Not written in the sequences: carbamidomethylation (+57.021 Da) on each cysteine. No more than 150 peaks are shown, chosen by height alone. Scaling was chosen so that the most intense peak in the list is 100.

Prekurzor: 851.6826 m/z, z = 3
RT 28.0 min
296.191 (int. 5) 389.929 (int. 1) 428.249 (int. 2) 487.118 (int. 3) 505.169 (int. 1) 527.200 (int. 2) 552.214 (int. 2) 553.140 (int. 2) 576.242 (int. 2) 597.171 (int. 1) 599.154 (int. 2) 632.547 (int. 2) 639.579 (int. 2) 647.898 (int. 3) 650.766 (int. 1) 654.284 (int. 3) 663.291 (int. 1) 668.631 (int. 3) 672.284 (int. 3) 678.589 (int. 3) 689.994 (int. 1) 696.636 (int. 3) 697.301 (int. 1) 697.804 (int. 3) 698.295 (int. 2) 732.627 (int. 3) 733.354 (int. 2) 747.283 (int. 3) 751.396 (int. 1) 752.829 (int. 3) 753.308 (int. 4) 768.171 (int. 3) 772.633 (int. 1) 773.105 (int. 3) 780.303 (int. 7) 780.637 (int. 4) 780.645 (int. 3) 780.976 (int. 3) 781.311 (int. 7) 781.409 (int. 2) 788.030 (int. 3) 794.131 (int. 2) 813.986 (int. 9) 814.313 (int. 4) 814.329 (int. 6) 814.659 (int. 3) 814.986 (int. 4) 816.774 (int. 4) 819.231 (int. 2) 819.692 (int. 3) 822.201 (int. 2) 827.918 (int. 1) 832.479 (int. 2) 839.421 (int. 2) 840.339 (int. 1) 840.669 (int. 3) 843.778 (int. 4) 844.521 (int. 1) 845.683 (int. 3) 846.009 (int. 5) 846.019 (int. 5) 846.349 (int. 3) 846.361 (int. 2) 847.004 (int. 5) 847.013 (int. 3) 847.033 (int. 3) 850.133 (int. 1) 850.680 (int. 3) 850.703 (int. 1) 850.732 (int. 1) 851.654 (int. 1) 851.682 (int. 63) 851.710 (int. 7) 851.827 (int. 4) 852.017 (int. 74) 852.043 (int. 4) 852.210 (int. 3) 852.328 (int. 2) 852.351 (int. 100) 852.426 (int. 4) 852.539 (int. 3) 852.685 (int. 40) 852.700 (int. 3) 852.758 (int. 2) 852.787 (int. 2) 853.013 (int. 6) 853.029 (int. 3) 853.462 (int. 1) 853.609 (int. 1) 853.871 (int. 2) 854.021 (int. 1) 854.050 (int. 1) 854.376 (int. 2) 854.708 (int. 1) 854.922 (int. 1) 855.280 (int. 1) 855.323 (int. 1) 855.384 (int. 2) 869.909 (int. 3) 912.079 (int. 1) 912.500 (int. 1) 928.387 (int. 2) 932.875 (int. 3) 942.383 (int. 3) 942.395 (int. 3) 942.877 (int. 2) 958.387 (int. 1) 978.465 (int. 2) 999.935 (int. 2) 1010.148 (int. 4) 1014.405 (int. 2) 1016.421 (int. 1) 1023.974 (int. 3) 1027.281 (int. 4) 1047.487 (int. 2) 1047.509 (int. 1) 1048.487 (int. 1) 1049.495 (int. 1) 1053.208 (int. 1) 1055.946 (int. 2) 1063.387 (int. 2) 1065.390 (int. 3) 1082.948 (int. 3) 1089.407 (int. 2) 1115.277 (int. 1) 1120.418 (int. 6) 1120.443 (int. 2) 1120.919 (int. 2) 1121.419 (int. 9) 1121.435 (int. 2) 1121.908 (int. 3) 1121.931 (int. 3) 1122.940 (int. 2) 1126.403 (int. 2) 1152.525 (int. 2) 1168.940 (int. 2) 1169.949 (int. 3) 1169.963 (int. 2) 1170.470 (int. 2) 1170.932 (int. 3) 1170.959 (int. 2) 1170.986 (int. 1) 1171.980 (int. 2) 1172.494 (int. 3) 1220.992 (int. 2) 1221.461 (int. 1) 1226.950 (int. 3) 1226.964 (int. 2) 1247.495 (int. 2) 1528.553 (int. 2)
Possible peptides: {"LTVNY(+79.97)EQCASGVHGPEGFHY(+79.97)K": "toss-up", "LTVNYEQCAS(+79.97)GVHGPEGFHY(+79.97)K": "long shot"}
Localization is not certain.
Observed mass: 2552.026 Da
Annotation for the leading candidate: y3 = 527.200, y8 = 1014.405, y9++ = 576.242, y11++ = 654.284, y12++ = 697.804, y17++ = 1063.387, y18++ = 1120.418, y18+++ = 747.283, y19++ = 1169.949, y19+++ = 780.303, y20+++ = 813.986, b4 = 428.249, b7 = 928.387, y16-H2O++ = 932.875, b3-H2O = 296.191, p-H2O+++ = 845.683, p+++ = 851.682, y19+++ isotope = 780.637, y19+++ 2nd isotope = 780.976, y19+++ 3rd isotope = 781.311, y20+++ isotope = 814.313, p-H2O+++ isotope = 846.019, p-H2O+++ 2nd isotope = 846.349, p-H2O+++ 2nd isotope = 846.361, p+++ isotope = 852.017, y18++ isotope = 1120.919

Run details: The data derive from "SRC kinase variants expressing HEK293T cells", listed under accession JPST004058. Origin (species): Homo sapiens. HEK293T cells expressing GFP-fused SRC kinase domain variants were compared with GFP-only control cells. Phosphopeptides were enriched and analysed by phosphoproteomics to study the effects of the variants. Recorded for this sample: strain: HEK293T; material: cell lysate; extract: TiO2 phosphopeptide enrichment. Enzymatic digestion was performed using trypsin.